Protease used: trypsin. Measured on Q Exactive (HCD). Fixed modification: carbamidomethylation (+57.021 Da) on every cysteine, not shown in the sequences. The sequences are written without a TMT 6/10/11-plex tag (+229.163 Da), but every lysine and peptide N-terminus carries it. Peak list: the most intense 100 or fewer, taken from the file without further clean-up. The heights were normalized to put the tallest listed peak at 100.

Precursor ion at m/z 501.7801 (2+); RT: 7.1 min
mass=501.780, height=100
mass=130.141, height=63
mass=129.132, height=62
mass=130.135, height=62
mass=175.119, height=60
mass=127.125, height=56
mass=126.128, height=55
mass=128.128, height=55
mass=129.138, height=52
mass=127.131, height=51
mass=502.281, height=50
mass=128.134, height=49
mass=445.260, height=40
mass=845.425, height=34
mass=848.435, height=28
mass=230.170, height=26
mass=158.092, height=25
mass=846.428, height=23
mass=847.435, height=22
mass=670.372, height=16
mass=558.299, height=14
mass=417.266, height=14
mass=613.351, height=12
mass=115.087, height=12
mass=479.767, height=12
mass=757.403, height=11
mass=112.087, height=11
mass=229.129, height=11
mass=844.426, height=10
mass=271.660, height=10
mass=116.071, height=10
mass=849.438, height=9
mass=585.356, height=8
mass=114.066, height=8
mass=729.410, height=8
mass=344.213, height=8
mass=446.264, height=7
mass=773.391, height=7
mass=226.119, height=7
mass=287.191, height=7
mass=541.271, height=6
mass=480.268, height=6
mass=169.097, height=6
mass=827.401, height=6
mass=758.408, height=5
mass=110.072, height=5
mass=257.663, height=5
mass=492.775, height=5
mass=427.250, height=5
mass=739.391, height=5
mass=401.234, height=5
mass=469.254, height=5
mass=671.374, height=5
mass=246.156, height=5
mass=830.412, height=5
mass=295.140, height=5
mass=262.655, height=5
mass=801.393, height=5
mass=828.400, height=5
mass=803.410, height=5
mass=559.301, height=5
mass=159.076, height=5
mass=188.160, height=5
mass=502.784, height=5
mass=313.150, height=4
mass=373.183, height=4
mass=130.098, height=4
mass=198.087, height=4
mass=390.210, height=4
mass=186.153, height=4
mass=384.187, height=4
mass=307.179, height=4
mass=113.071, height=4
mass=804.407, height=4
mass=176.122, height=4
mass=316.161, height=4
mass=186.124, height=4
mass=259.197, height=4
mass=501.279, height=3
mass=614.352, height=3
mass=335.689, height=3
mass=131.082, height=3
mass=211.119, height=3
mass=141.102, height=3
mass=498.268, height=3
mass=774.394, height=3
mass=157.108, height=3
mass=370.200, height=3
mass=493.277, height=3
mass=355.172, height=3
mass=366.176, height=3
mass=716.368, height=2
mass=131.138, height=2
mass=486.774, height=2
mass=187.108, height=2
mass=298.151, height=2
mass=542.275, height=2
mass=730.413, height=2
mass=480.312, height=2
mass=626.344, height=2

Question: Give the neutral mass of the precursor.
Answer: From (m/z − 1.00728) × 2 we get 1001.546 Da.

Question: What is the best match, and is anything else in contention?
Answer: GGTPAGSAR
Estimated confidence: 99%
Next best: none

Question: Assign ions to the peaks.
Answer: 112.087 = imm. R-NH3 | 126.128 = tag reporter | 127.125 = tag reporter | 127.131 = tag reporter | 128.128 = tag reporter | 128.134 = tag reporter | 129.132 = tag reporter | 129.138 = tag reporter | 130.135 = tag reporter | 130.141 = tag reporter | 131.082 = int(GT-CO) | 131.138 = tag reporter | 141.102 = int(PA-CO) | 157.108 = y1-H2O | 158.092 = y1-NH3 | 159.076 = int(GT) | 169.097 = int(PA) | 175.119 = y1 | 176.122 = y1 M+1 | 226.119 = int(PAG) | 229.129 = y2-NH3 | 230.170 = intact tag | 246.156 = y2 | 259.197 = a1 | 287.191 = b1 | 313.150 = int(PAGS) | 316.161 = y3-NH3 | 344.213 = b2 | 373.183 = y4-NH3 | 384.187 = int(PAGSA) | 390.210 = y4 | 417.266 = a3 | 427.250 = b3-H2O | 445.260 = b3 | 446.264 = b3 M+1 | 492.775 = precursor-H2O++ | 493.277 = precursor-H2O++ M+1 | 501.780 = precursor++ | 502.281 = precursor++ M+1 | 502.784 = precursor++ M+2 | 541.271 = y6-NH3 | 542.275 = y6-NH3 M+1 | 558.299 = y6 | 559.301 = y6 M+1 | 585.356 = a5 | 613.351 = b5 | 614.352 = b5 M+1 | 670.372 = b6 | 671.374 = b6 M+1 | 716.368 = y8 | 729.410 = a7 | 730.413 = a7 M+1 | 739.391 = b7-H2O | 757.403 = b7 | 758.408 = b7 M+1

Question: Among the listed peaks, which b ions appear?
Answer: b1, b2, b3, b5, b6 and b7.

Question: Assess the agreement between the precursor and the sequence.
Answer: Expected m/z 501.7801; deviation 0.0 ppm.

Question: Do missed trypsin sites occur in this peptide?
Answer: None.

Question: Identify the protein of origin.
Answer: Dihydropyrimidinase-related protein 3 (DPYSL3, Q14195), residues 512 to 520.